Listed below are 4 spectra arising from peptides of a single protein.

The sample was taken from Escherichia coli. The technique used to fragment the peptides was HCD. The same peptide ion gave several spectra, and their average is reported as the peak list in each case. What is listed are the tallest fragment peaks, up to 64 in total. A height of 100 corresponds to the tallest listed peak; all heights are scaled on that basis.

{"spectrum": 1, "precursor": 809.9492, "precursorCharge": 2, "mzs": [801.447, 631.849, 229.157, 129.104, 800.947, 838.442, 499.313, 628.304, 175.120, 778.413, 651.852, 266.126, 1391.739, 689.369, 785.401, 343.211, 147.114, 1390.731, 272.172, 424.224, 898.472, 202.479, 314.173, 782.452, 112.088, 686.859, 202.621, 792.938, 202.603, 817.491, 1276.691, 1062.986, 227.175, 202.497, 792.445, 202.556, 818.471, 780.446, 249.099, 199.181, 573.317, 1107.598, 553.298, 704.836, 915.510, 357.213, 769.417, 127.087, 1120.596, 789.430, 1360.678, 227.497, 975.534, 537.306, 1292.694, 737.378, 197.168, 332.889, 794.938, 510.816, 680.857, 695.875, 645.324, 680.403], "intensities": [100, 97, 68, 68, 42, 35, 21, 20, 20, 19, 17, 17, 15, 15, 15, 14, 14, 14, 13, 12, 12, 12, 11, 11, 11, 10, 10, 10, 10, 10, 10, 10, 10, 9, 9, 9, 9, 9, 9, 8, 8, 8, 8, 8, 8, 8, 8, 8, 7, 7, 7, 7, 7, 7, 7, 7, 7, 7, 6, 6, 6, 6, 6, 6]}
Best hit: KIDFSLISSERAPR
P(correct): 99%
Fragment assignments: {"y1": 175.120, "y2": 272.172, "y3": 343.211, "y4": 499.313, "y8": 915.510, "y11 2+": 631.849, "y12 2+": 689.369, "b3": 357.213, "b7": 817.491, "b10": 1120.596, "b11": 1276.691, "y7-NH3": 785.401, "y8-NH3": 898.472, "y12-NH3": 1360.678, "y12-NH3 2+": 680.857, "y13-NH3 2+": 737.378, "b5-H2O": 573.317, "precursor-H2O 2+": 800.947, "precursor-NH3 2+": 801.447, "LI-CO internal": 199.181, "LI internal": 227.175, "imm. R-NH3": 112.088}

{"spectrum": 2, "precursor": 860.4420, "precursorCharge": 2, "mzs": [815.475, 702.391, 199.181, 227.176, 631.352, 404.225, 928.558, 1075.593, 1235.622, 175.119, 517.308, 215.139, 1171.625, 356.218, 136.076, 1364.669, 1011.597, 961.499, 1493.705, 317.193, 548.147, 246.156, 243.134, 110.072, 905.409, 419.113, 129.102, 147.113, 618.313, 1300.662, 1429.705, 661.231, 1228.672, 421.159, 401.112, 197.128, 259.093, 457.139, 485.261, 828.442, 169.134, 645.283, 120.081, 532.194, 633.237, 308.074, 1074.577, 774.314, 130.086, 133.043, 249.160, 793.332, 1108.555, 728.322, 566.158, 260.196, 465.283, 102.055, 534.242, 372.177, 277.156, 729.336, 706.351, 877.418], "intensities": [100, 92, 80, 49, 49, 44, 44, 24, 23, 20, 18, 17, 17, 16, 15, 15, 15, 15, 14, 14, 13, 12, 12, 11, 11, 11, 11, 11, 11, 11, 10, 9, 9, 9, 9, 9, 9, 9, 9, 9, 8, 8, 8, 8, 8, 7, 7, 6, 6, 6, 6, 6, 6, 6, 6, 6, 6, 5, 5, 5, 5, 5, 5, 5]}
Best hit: LIEEC(cam)M(ox)ILANISAAR
P(correct): 99%
Fragment assignments: {"y1": 175.119, "y2": 246.156, "y3": 317.193, "y4": 404.225, "y5": 517.308, "y6": 631.352, "y7": 702.391, "y8": 815.475, "y9": 928.558, "y10": 1075.593, "y11": 1235.622, "y11 2+": 618.313, "y12": 1364.669, "y13": 1493.705, "b2": 227.176, "b3": 356.218, "b4": 485.261, "b7": 905.409, "y10-CH4SO": 1011.597, "y11-CH4SO": 1171.625, "y12-CH4SO": 1300.662, "y13-CH4SO": 1429.705, "b6-CH4SO": 728.322, "b6-H2O": 774.314, "a2": 199.181, "a7": 877.418, "precursor-CH4SO 2+": 828.442, "IE-CO internal": 215.139, "IE internal": 243.134, "EE internal": 259.093, "C(cam)M(ox) internal": 308.074, "IEE internal": 372.177, "C(cam)M(ox)I internal": 421.159, "C(cam)M(ox)IL internal": 534.242, "EEC(cam)M(ox) internal": 566.158, "imm. E": 102.055, "imm. C(cam)": 133.043, "b6-CH4SO 13C": 729.336}

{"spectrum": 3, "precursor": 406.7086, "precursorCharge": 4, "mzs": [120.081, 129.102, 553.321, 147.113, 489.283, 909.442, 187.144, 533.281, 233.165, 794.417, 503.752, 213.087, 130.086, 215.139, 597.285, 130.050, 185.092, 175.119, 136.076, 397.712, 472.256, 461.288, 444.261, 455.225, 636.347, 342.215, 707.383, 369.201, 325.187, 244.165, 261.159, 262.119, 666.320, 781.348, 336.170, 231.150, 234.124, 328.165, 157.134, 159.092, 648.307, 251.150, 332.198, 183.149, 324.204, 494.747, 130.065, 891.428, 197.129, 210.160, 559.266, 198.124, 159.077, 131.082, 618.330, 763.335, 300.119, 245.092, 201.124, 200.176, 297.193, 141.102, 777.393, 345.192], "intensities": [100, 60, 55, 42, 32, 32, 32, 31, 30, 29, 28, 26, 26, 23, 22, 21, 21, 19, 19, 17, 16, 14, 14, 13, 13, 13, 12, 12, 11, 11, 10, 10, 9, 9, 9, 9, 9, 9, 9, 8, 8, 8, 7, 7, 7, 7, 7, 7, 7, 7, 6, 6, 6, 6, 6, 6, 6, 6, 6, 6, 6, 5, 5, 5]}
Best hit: KVNFEPDSAFRGEK
P(correct): 99%
Fragment assignments: {"y1": 147.113, "y5": 636.347, "y6": 707.383, "y7": 794.417, "y7 2+": 397.712, "y8": 909.442, "y8 2+": 455.225, "y9 2+": 503.752, "y9 3+": 336.170, "b3": 342.215, "b4": 489.283, "b5": 618.330, "y1-H2O": 129.102, "y1-NH3": 130.086, "y6-H2O 2+": 345.192, "y7-NH3": 777.393, "y8-H2O": 891.428, "b2-H2O": 210.160, "b3-H2O": 324.204, "b3-NH3": 325.187, "b4-NH3": 472.256, "b10-H2O 2+": 559.266, "b12-NH3 2+": 666.320, "a2": 200.176, "a4": 461.288, "SA-CO internal": 131.082, "SA internal": 159.077, "PD-CO internal": 185.092, "PD internal": 213.087, "NF-CO internal": 234.124, "NF internal": 262.119, "PDS internal": 300.119, "imm. F": 120.081}

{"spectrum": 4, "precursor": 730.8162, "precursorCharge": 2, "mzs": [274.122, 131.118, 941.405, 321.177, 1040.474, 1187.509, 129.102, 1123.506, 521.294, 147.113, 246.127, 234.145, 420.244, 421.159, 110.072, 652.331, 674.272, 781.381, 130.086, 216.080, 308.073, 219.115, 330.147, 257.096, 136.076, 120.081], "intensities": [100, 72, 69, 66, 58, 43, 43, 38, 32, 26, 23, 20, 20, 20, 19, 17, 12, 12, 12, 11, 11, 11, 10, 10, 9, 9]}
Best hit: LC(cam)M(ox)VC(cam)EMTVSSK
P(correct): 99%
Fragment assignments: {"y1": 147.113, "y2": 234.145, "y3": 321.177, "y4": 420.244, "y5": 521.294, "y6": 652.331, "y7": 781.381, "y8": 941.405, "y9": 1040.474, "y10": 1187.509, "y11 2+": 674.272, "b2": 274.122, "b3": 421.159, "y1-H2O": 129.102, "y1-NH3": 130.086, "y10-CH4SO": 1123.506, "a2": 246.127, "C(cam)M(ox) internal": 308.073}

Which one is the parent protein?
Ribonuclease R (rnr, P21499).

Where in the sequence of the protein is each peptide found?
LCMVCEMTVSSK (351-362), LIEECMILANISAAR (458-472), KIDFSLISSERAPR (719-732), KVNFEPDSAFRGEK (760-773).

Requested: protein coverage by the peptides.
The coverage comes to 55 of 813 residues, or 7%.